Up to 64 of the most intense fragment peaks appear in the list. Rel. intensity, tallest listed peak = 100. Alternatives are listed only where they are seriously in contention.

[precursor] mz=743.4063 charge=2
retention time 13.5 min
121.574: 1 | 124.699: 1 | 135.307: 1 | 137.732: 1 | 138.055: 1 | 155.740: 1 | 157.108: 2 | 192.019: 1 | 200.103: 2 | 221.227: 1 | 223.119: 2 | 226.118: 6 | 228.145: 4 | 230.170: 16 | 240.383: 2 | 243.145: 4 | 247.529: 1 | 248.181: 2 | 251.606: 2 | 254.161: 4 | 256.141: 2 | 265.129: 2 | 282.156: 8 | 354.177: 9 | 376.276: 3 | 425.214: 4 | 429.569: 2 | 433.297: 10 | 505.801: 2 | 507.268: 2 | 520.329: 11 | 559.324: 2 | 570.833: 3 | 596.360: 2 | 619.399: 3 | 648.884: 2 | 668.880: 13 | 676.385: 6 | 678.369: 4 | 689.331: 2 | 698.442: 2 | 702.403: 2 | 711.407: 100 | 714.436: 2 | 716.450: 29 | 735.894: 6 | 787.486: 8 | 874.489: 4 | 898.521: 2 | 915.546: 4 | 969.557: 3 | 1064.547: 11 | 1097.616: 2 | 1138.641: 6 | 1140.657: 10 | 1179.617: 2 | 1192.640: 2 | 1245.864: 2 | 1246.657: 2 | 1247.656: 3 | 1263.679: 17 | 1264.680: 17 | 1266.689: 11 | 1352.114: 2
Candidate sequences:
* (ac)-M(ox)RPQQAPVSGK(tmt) (very strong, 99%)
Calculated monoisotopic mass: 1484.7972 Da
Precursor error: +0.5 ppm
Explained intensity: 57%
Bonds covered: 9 of 10
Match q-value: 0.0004
Taxon: Rattus norvegicus
Order taken from the database: P3-Q4
Matched peaks: 230.170: whole tag; 282.156: b2-CH4SO; 354.177: internal PQQ; 376.276: y1; 425.214: internal PQQA; 433.297: y2; 507.268: b4-CH4SO; 520.329: y3; 570.833: y9^2; 619.399: y4; 648.884: y10^2; 698.442: y5-H2O; 711.407: precursor-CH4SO^2; 716.450: y5; 787.486: y6; 898.521: y7-NH3; 915.546: y7; 1140.657: y9

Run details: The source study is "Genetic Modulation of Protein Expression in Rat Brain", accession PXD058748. The sample is from Rattus norvegicus. Recorded for this sample: material: whole brain. Cleaved with trypsin. Acquired on Orbitrap Fusion with HCD.